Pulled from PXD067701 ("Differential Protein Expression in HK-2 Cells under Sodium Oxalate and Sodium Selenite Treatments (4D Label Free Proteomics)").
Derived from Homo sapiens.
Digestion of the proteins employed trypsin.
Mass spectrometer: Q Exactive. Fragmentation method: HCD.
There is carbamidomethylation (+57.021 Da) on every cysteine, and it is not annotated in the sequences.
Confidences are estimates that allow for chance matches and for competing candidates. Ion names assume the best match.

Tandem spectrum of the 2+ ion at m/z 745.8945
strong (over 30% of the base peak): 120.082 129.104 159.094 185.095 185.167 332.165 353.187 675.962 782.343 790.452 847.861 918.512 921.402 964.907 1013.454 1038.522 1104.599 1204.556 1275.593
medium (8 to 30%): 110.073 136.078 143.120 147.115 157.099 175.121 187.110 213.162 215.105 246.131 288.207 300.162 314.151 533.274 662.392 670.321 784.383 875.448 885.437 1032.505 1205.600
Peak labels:
  175.121 y1
  288.207 y2
  662.392 y6
  790.452 y7
  918.512 y8
  1104.599 y9
  215.105 b2
  187.110 a2
  159.094 W immonium
Sequences that fit:
  DVATWQQSSLSLR (prob. 99%)
Modifications: none | Monoisotopic mass: 1489.7525 Da | Explained intensity: 20% | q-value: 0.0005 | Protein: Nucleolar protein 14 (NOP14, P78316) | Position in protein: 655-667 | Order not fixed by the main ion series: D1-V2, A3-T4, S8-S11